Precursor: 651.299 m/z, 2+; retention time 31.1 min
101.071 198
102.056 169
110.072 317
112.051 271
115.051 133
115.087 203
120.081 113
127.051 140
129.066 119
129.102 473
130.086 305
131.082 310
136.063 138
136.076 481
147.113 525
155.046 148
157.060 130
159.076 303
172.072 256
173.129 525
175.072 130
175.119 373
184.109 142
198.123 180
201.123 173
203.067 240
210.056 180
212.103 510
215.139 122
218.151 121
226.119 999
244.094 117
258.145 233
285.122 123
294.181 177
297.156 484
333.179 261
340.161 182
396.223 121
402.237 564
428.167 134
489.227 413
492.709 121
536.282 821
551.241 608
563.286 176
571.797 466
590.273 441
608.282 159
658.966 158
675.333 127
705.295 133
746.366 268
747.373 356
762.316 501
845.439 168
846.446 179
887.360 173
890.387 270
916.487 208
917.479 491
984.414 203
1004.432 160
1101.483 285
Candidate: SIPNQGDTPGC[Carbamidomethyl]R
Certainty: 99%
Modifications: carbamidomethylation on C11; Molecular formula: C51H84N18O20S; Calculated monoisotopic mass: 1300.5830 Da; Backbone bonds with an ion: 8 of 11; Precursor neutral mass: 1300.583 Da
Ion assignments: 175.12 y1 | 489.23 y4 | 590.27 y5 | 705.30 y6 | 762.32 y7 | 890.39 y8 | 1004.43 y9 | 1101.48 y10 | 551.24 y10^2+ | 201.12 b2 | 173.13 a2 | 340.16 internal PNQ | 101.07 immonium Q
Apparently also in the isolation window: SAPQAVASGEPSAK, 2+, precursor 650.33. Ions: 147.11 y1 | 159.08 b2 | 218.15 y2 | 402.24 y4 | 675.33 y7 | 746.37 y8 | 845.44 y9

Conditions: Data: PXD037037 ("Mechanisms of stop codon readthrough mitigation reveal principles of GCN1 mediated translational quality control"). Species in the dataset: Caenorhabditis elegans and Homo sapiens. Digested with trypsin. For these measurements the instrument was Q Exactive HF and fragmentation was done by HCD.